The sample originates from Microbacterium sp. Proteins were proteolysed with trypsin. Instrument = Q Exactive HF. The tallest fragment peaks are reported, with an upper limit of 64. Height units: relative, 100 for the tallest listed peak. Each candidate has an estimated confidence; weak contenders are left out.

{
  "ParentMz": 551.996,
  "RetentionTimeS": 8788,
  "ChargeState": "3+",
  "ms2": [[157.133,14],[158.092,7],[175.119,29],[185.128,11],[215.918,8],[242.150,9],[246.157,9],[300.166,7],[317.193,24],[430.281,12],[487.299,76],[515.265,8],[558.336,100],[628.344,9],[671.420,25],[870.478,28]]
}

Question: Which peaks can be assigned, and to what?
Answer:
157.133: a2
158.092: y1-NH3
175.119: y1
185.128: b2
242.150: internal LAG
246.157: y2
300.166: y3-NH3
317.193: y3
430.281: y4
487.299: y5
558.336: y6
628.344: b6
671.420: y7
870.478: b8

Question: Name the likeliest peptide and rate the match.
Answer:
* LAALC[Carbamidomethyl]VLELLAGLAAR, firm, 99%